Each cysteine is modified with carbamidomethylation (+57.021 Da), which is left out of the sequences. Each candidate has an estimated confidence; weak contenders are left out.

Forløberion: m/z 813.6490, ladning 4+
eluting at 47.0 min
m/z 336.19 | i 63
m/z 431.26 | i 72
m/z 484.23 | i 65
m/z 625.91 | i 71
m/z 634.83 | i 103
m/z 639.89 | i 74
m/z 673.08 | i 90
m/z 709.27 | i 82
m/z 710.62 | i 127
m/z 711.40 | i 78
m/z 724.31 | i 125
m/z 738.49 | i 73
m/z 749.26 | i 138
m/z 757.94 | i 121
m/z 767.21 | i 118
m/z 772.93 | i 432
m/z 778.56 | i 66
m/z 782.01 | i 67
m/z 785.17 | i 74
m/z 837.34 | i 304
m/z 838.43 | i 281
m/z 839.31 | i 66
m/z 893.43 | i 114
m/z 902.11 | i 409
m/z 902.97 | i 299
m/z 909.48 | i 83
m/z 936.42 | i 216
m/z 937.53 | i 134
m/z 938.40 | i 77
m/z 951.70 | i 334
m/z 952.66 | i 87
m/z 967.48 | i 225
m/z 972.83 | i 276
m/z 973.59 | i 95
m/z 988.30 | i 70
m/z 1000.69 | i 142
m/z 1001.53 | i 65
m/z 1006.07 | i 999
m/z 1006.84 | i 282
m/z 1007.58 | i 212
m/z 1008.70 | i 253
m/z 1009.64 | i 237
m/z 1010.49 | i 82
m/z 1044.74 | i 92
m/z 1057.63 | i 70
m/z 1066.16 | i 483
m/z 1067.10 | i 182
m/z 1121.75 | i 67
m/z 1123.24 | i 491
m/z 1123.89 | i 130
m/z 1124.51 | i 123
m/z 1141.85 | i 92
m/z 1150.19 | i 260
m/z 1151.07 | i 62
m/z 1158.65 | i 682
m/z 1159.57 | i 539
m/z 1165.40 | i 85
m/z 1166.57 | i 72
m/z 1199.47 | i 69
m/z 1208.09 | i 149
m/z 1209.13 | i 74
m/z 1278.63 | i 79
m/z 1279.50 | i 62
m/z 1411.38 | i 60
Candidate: VHVGSEDLVANNDVCQHVIVVEEYDKQR 99%
Mods: only the fixed ones
Molecular formula: C138H219N41O48S
Bond coverage: 16 of 27
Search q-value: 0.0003
From protein: Probable eukaryotic initiation factor 4A (TCDM_08197, V5AST3)
Protein positions: 277-304
Neutral mass: 3250.567 Da
Residues the ladder does not order: V1-H2, G4-D7, C15-Q16, H17-V18, Y24-D25, K26-R28
Annotated peaks:
b3: 336.19
y3: 431.26
y7^2: 484.23
y15^3: 634.83
y10^2: 639.89
y16^3: 673.08
y5: 709.27
b7: 724.31
y18^3: 749.26
y12^2: 757.94
y19^3: 772.93
b8: 837.34
y14^2: 902.11
b9: 936.42
b9 13C: 937.53
y15^2: 951.70
y7: 967.48
y25^3: 972.83
y26^3: 1006.07
b10: 1007.58
y17^2: 1066.16
b11: 1121.75
y18^2: 1123.24
y19^2: 1158.65
y9: 1165.40
y9 13C: 1166.57
y20^2 or b22^2: 1208.09
y10: 1278.63
y10 13C: 1279.50
b25^2: 1411.38

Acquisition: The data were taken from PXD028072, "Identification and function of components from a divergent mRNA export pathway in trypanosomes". The material is from Trypanosoma cruzi Dm28c. enzyme=trypsin. The instrument was LTQ Orbitrap XL ETD. The fragment scans are low resolution (about ±0.5 m/z).